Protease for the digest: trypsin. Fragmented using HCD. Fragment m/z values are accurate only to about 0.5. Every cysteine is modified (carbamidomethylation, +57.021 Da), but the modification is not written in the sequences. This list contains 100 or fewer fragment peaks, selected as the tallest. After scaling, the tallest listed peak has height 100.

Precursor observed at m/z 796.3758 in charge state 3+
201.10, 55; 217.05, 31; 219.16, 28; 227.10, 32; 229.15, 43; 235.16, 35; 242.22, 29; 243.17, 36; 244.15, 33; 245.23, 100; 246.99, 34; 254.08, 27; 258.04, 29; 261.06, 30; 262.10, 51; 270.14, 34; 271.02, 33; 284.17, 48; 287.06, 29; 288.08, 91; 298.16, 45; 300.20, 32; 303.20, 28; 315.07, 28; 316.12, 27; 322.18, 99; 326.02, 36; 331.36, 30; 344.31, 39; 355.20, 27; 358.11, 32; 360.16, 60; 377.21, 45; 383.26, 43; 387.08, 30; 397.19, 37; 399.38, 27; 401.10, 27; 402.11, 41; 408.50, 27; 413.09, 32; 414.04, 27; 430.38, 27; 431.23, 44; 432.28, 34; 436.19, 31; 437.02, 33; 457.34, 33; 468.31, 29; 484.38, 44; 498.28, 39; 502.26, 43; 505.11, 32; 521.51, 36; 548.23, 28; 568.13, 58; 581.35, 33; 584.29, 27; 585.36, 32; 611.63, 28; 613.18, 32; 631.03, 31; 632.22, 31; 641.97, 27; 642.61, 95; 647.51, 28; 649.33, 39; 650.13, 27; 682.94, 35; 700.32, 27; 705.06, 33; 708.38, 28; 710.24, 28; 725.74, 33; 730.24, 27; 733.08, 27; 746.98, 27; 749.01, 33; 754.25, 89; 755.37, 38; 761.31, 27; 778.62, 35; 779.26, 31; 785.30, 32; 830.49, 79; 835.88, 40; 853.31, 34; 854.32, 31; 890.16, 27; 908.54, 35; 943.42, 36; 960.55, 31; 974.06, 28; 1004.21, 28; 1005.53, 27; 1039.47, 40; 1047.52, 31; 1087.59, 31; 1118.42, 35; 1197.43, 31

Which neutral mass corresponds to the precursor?
(m/z − 1.00728) × 3 = 2386.106 Da.

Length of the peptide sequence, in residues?
21 residues in total.

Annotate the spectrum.
322.18 y2, 219.16 y3^2, 568.13 y4, 754.25 y6, 853.31 y7, 1039.47 y8, 288.08 b3, 401.10 b4, 548.23 b5, 303.20 b6^2, 755.37 y6 isotope

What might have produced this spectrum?
TGELFGVTDALPM(ox)WVADMDFR
Confidence in the match: 0.99

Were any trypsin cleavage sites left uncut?
There are none.

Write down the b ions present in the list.
b3, b4, b5 and b6.

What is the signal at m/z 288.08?
The annotation at m/z 288.08 is b3, which stands for the first 3 residues (TGE), charge 1+.

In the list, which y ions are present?
y2, y3, y4, y6, y7 and y8.